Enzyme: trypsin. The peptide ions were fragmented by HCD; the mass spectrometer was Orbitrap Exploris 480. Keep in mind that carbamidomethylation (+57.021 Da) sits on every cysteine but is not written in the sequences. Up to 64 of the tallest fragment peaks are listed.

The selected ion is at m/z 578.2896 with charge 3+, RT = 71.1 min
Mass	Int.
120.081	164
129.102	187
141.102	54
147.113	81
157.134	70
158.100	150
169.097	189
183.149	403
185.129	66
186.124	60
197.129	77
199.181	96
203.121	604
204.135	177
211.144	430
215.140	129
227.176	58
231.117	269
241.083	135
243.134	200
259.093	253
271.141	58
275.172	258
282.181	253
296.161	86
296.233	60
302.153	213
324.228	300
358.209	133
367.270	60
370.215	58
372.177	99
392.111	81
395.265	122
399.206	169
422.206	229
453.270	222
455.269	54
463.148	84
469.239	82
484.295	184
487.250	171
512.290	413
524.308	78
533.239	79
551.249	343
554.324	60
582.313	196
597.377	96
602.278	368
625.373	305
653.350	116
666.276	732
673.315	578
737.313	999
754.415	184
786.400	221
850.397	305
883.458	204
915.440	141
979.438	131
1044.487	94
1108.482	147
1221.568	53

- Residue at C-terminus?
  Lysine (K).

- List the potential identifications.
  {"MVAPIIEELADEM[+15.9949]AGK": "secure, 99%"}

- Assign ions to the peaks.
  - 147.11: y1
- 204.14: y2
- 275.17: y3
- 422.21: y4
- 551.25: y5
- 666.28: y6
- 737.31: y7
- 850.40: y8
- 979.44: y9
- 1108.48: y10
- 1221.57: y11
- 231.12: b2
- 302.15: b3
- 399.21: b4
- 512.29: b5
- 625.37: b6
- 754.42: b7
- 883.46: b8
- 129.10: y1-H2O
- 186.12: y2-H2O
- 358.21: y4-CH4SO
- 487.25: y5-CH4SO
- 533.24: y5-H2O
- 673.32: y7-CH4SO
- 786.40: y8-CH4SO
- 915.44: y9-CH4SO
- 1044.49: y10-CH4SO
- 602.28: y11-H2O(2+)
- 203.12: a2
- 484.30: a5
- 597.38: a6
- 141.10: AP-CO internal
- 157.13: LA-CO internal
- 169.10: AP internal
- 183.15: PI-CO internal
- 185.13: LA internal
- 199.18: II-CO internal
- 211.14: PI internal
- 215.14: IE-CO internal
- 227.18: II internal
- 241.08: EE-H2O internal
- 243.13: IE internal
- 259.09: EE internal
- 282.18: API internal
- 324.23: PII internal
- 372.18: IEE internal
- 392.11: DEM[+15.9949] internal
- 395.27: APII internal
- 453.27: PIIE internal
- 463.15: ADEM[+15.9949] internal
- 582.31: PIIEE internal

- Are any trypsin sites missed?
  No, none.

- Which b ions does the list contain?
  b2, b3, b4, b5, b6, b7 and b8.

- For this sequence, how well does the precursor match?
  That is an error of +2.7 ppm, since the calculated m/z is 578.2880.

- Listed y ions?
  y1, y2, y3, y4, y5, y6, y7, y8, y9, y10 and y11.